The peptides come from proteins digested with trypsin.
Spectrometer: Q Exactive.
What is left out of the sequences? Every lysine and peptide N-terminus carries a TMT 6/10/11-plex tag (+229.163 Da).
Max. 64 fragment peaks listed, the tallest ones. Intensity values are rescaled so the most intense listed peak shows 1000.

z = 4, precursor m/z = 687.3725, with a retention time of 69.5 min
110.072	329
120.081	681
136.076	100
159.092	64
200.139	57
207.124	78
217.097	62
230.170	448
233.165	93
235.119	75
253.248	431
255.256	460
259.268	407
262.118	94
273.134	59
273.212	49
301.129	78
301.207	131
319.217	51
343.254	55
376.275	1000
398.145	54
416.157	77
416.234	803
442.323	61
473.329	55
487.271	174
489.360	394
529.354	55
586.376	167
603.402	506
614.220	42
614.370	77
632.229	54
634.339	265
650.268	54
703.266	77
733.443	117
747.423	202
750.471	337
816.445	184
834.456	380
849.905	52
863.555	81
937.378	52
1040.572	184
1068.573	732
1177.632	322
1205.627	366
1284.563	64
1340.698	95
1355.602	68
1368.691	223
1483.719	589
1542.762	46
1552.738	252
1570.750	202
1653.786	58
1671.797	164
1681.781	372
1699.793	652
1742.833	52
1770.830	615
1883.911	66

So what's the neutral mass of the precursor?
By the relation M = (m/z − 1.00728) × 4, M is 2745.461 Da.

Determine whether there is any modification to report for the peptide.
Yes. On the peptide: deamidation on N2.

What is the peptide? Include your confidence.
AN(+0.98)AFLSPHHYDSEAILFNIK
ID confidence: very high, 99%

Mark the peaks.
[(110.072, "H immonium"), (120.081, "F immonium"), (136.076, "Y immonium"), (207.124, "internal-PH-CO"), (230.170, "tag ion"), (235.119, "internal-PH"), (262.118, "internal-FN"), (273.134, "internal-HY-CO"), (273.212, "a1"), (301.129, "internal-HY"), (301.207, "b1"), (376.275, "y1"), (416.157, "internal-HYD"), (416.234, "b2"), (487.271, "b3"), (489.360, "y2"), (586.376, "y3-NH3"), (603.402, "y3"), (634.339, "b4"), (650.268, "internal-PHHYD"), (733.443, "y4-NH3"), (747.423, "b5"), (750.471, "y4"), (816.445, "b6-H2O"), (834.456, "b6"), (863.555, "y5"), (1040.572, "a8"), (1068.573, "b8"), (1177.632, "a9"), (1205.627, "b9"), (1340.698, "a10"), (1368.691, "b10"), (1483.719, "b11"), (1542.762, "a12"), (1552.738, "b12-H2O"), (1570.750, "b12"), (1671.797, "a13"), (1681.781, "b13-H2O"), (1699.793, "b13"), (1742.833, "a14"), (1770.830, "b14"), (1883.911, "b15")]

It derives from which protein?
p54 protein (p54, O49927, Pisum sativum), residues 137 to 156.

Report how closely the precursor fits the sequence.
The expected m/z is 687.3706, making the error +2.8 ppm.

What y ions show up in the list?
y1, y2, y3, y4 and y5.

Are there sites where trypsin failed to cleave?
Missed sites: 0.